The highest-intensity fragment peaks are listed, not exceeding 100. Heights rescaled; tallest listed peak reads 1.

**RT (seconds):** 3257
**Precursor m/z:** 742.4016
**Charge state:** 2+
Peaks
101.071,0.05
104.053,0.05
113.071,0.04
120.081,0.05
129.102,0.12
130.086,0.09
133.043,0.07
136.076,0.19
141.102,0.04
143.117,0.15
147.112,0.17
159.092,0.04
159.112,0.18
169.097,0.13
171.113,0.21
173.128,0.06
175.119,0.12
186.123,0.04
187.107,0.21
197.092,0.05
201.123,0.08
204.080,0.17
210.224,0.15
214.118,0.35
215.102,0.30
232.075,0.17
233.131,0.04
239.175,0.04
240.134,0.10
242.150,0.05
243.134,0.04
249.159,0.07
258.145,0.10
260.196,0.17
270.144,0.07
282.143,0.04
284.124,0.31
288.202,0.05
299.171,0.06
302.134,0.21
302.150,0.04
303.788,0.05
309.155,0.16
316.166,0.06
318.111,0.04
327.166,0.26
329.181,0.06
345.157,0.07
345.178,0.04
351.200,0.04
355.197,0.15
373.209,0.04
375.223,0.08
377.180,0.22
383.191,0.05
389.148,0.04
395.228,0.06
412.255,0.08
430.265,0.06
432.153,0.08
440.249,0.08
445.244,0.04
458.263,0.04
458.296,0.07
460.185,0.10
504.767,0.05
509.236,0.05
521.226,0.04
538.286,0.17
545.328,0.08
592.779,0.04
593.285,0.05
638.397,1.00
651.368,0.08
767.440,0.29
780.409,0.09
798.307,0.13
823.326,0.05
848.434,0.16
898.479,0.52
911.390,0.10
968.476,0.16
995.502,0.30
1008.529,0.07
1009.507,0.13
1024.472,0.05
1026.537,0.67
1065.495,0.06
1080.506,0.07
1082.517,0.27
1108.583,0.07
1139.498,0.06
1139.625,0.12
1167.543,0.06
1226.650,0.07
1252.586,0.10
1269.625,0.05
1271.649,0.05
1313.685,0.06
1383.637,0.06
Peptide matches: {"GLSSIQMEPGPVIR": "confident, 99%"}
Molecular formula: C64H110N18O20S
Calculated monoisotopic mass: 1482.7864 Da
Backbone bonds with an ion: 9 of 13
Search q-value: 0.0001
From protein: Cyclic GMP-AMP synthase-like (LOC116295534, A0A6P8I2W2)
Observed mass: 1482.789 Da
Annotated peaks: 175.119 -> y(1); 288.202 -> y(2); 638.397 -> y(6); 767.440 -> y(7); 898.479 -> y(8); 1026.537 -> y(9); 1139.625 -> y(10); 1226.650 -> y(11); 1313.685 -> y(12); 171.113 -> b(2); 258.145 -> b(3); 345.178 -> b(4); 458.263 -> b(5); 1008.529 -> y(9)-H2O; 1009.507 -> y(9)-NH3; 504.767 -> y(9)-H2O 2+; 240.134 -> b(3)-H2O; 327.166 -> b(4)-H2O; 440.249 -> b(5)-H2O; 1080.506 -> b(11)-NH3; 143.117 -> a(2); 430.265 -> a(5); 284.124 -> internal-EPG; 329.181 -> internal-SIQ; 351.200 -> internal-PGPV; 389.148 -> internal-QME; 101.071 -> imm(Q); 104.053 -> imm(M)
Likely co-fragmented peptide: VDSVNGMEIYDIK (2+), giving 147.112 -> y(1); 215.102 -> b(2); 260.196 -> y(2); 302.134 -> b(3); 375.223 -> y(3); 538.286 -> y(4); 651.368 -> y(5); 780.409 -> y(6); 968.476 -> y(8); 1082.517 -> y(9); 1383.637 -> y(12)

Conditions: The sample material stems from Actinia fragacea. Sample conditions: material: nematocysts; extract: SDT buffer protein extract, trypsin digest. Cleaved with trypsin. Mass spectrometer: Q Exactive HF.